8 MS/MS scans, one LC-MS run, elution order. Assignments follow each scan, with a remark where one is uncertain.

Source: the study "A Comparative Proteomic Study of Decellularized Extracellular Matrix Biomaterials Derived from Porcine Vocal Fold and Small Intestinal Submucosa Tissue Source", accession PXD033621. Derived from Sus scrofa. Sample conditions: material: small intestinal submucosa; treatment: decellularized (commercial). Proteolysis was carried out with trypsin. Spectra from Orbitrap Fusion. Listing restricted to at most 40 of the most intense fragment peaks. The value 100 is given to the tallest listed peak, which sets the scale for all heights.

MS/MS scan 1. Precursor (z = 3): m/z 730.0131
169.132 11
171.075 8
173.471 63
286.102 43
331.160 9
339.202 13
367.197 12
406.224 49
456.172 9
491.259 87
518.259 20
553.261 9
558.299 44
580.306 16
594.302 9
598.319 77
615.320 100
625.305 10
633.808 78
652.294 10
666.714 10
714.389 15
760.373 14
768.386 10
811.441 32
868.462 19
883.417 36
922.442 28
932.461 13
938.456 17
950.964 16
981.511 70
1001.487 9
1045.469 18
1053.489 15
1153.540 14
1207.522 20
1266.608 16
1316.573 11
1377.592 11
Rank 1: GETGPAGRP(+15.99)GEAGPP(+15.99)GPP(+15.99)GPAGEK [very weak]
Annotated peaks:
y6 558.30
y8 768.39
y10 938.46
y11²⁺ 518.26
y20²⁺ 922.44
y21²⁺ 950.96
y22²⁺ 1001.49
b13 1153.54

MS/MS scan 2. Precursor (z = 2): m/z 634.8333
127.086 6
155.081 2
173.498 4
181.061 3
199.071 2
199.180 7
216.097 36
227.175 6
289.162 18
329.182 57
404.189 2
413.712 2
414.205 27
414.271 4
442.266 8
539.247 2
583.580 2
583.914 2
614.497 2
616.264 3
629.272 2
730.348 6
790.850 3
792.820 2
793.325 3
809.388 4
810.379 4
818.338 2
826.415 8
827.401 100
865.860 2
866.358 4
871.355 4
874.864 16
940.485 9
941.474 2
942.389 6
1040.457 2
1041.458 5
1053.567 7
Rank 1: SQLLPPTQN(+0.98)NR [very strong]
Modifications: deamidation on N9
Molecular formula: C53H89N17O19
Annotated peaks:
y2 289.16
y3 404.19
y6 730.35
y7 827.40
y7²⁺ 414.21
y8 940.49
y9 1053.57
b2 216.10
b3 329.18
b4 442.27
y5-NH3 616.26
y7-H2O 809.39
y7-NH3 810.38
b2-NH3 199.07
a4 414.27
LL-CO internal 199.18
LL internal 227.18
PPTQN(+0.98) internal 539.25

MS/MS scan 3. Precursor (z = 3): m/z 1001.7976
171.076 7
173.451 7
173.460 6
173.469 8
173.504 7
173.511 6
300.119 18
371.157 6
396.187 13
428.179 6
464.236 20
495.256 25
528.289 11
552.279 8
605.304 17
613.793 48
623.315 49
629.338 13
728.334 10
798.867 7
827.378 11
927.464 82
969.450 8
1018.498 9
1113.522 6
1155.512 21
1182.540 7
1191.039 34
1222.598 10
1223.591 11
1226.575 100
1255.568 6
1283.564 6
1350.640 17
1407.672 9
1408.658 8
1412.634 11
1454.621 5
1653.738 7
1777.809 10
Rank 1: GPP(+15.99)GAVGAP(+15.99)GPQGFQGP(+15.99)AGEP(+15.99)GEP(+15.99)GQTGPAGAR [very weak]; or GP(+15.99)PGAVGAP(+15.99)GPQGFQGP(+15.99)AGEP(+15.99)GEP(+15.99)GQTGPAGAR [very weak]
Annotated peaks, assuming the first:
y6 528.29
y7 629.34
y10 927.46
y10²⁺ 464.24
y12 1113.52
y13 1226.58
y13²⁺ 613.79
y15 1412.63
y17²⁺ 798.87
y18 1653.74
y18²⁺ 827.38
y25²⁺ 1191.04
b5 396.19
b6 495.26
b7 552.28
b8 623.32
b12 1018.50
b15 1350.64
b16 1407.67
b20 1777.81
y25-NH3²⁺ 1182.54
b8-H2O 605.30
P(+15.99)G internal 171.08
GEP(+15.99) internal 300.12
P(+15.99)AGE internal 371.16
EP(+15.99)GQ internal 428.18

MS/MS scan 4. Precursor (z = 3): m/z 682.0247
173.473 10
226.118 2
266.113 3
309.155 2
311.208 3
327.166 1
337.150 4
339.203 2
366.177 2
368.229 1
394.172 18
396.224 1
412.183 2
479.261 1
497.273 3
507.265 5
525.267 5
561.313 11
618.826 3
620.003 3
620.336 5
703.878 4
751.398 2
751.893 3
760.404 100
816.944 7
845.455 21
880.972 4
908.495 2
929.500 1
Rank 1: EGPAGLP(+15.99)GIDGRP(+15.99)GPIGPAGAR [very weak]
Annotated peaks:
y10 908.50
y12²⁺ 561.31
y13²⁺ 618.83
y15²⁺ 703.88
y16²⁺ 760.40
y17²⁺ 816.94
y18²⁺ 845.46
y19²⁺ 880.97
y20²⁺ 929.50
y20³⁺ 620.00
b5 412.18
b6 525.27
y16-H2O²⁺ 751.40
y16-NH3²⁺ 751.89
b3-H2O 266.11
b4-H2O 337.15
b5-H2O 394.17
a6 497.27
GPA internal 226.12
PAGL internal 339.20
y20³⁺ isotope 620.34

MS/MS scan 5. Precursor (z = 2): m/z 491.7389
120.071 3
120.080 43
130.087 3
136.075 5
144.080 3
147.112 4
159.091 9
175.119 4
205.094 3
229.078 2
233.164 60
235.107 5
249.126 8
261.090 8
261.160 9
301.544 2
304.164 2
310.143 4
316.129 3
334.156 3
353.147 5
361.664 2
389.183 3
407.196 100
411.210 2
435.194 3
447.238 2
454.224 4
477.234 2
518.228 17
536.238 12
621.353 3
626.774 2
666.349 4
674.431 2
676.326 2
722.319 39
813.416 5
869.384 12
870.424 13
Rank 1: LFWEPM(+31.99)K [strong]
Modifications: dioxidation on M6
Molecular formula: C47H67N9O12S
Annotated peaks:
y1 147.11
y2 310.14
y3 407.20
y4 536.24
y5 722.32
y5²⁺ 361.66
y6 869.38
y6²⁺ 435.19
b2 261.16
b3 447.24
y1-NH3 130.09
y3-H2O 389.18
y4-H2O 518.23
y5-NH3²⁺ 353.15
a2 233.16
PM(+31.99) internal 261.09
WE internal 316.13
FW internal 334.16
F immonium 120.08
W immonium 159.09

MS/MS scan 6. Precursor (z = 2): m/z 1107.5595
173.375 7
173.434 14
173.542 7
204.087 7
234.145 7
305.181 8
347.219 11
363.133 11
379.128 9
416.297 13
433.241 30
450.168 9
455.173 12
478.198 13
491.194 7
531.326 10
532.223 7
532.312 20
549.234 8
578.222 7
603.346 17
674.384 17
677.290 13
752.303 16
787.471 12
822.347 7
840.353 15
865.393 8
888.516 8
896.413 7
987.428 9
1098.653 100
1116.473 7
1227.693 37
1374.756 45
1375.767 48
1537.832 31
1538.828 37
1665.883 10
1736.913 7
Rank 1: VSQM(+31.99)AQYFEPLTLAAVGAASK [strong]
Modifications: dioxidation on M4
Molecular formula: C98H156N24O32S
Annotated peaks:
y2 234.15
y3 305.18
y5 433.24
y6 532.31
y7 603.35
y8 674.38
y9 787.47
y10 888.52
y12 1098.65
y13 1227.69
y14 1374.76
y15 1537.83
y16 1665.88
y17 1736.91
b4 478.20
b5 549.23
b6 677.29
b7 840.35
b8 987.43
b9 1116.47
b7-H2O 822.35
QM(+31.99)A internal 363.13
SQM(+31.99) internal 379.13
SQM(+31.99)A internal 450.17
QM(+31.99)AQ internal 491.19
y14 isotope 1375.77
y15 isotope 1538.83

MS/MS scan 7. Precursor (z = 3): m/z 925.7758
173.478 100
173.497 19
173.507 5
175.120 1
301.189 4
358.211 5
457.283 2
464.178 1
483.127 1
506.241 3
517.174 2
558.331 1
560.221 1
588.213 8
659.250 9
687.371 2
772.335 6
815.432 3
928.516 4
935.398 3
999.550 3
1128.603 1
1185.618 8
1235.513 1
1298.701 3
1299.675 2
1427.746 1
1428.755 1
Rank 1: HIDC(+47.98)AAIYGNELEIGEALQETVGPGK [strong]
Modifications: trioxidation on C4
Molecular formula: C118H187N31O44S
Annotated peaks:
y3 301.19
y4 358.21
y5 457.28
y6 558.33
y7 687.37
y8 815.43
y9 928.52
y10 999.55
y11 1128.60
y12 1185.62
y13 1298.70
y14 1427.75
b4 517.17
b5 588.21
b6 659.25
b7 772.34
b8 935.40
b11 1235.51
a5 560.22
YGNE internal 464.18
y14 isotope 1428.76

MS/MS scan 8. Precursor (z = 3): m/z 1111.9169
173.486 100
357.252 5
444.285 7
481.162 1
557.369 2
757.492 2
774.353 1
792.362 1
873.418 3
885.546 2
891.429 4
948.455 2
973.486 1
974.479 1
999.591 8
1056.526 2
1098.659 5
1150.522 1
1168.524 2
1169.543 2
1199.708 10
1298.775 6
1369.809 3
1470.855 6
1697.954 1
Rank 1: GGLGSGM(+31.99)SLVGGYGGPSGLGGITAVTVNQSLLSPLK [very weak]
Annotated peaks:
y3 357.25
y4 444.29
y5 557.37
y7 757.49
y8 885.55
y9 999.59
y10 1098.66
y11 1199.71
y12 1298.78
y13 1369.81
y14 1470.86
b9 792.36
b10 891.43
b11 948.46
b9-H2O 774.35
b10-H2O 873.42
b13-H2O 1150.52